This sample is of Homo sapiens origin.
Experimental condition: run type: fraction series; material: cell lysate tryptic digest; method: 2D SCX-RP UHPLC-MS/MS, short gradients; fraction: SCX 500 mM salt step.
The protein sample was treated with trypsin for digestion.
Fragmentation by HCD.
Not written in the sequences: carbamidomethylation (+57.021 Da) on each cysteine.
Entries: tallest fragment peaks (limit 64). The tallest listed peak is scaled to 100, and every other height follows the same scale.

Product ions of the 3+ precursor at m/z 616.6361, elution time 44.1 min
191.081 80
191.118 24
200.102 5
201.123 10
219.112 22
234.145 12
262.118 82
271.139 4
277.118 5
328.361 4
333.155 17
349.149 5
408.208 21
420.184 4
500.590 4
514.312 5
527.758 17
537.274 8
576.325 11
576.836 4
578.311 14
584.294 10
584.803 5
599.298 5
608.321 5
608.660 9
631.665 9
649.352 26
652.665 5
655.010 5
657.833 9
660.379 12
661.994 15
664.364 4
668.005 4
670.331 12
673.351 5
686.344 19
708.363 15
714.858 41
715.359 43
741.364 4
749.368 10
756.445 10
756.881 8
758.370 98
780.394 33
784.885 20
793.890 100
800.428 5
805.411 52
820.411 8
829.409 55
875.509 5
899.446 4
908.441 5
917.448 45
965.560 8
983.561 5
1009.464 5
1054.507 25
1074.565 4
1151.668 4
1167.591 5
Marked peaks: 191.08 b1+; 201.12 internal LS; 234.15 y2+; 262.12 b2+; 333.16 b3+; 349.15 internal SGGF; 408.21 y4+; 420.18 b4+; 527.76 y10++; 578.31 y6+; 584.29 y11++; 649.35 y7+; 657.83 y12++; 686.34 y13++; 714.86 y14++; 715.36 y14++ 13C; 749.37 y15-H2O++; 758.37 y15++; 780.39 y8+; 784.89 y16-H2O++; 793.89 y16++; 820.41 y17-H2O++; 829.41 y17++; 899.45 y9-H2O+; 917.45 y9+; 1054.51 y10+; 1167.59 y11+
Ranking:
1. (+43.01)-FAASGGFLHHMAGLSSSK | 99%
Modifications: carbamylation on the N-terminus | Mass error: +4.3 ppm | Bond coverage: 14 of 17 | Source protein: Polymerase delta-interacting protein 3 (POLDIP3, Q9BY77) | Residues: 201-218 | Protein's organism: Homo sapiens | Residues whose order the peaks leave open: G13-L14, S17-K18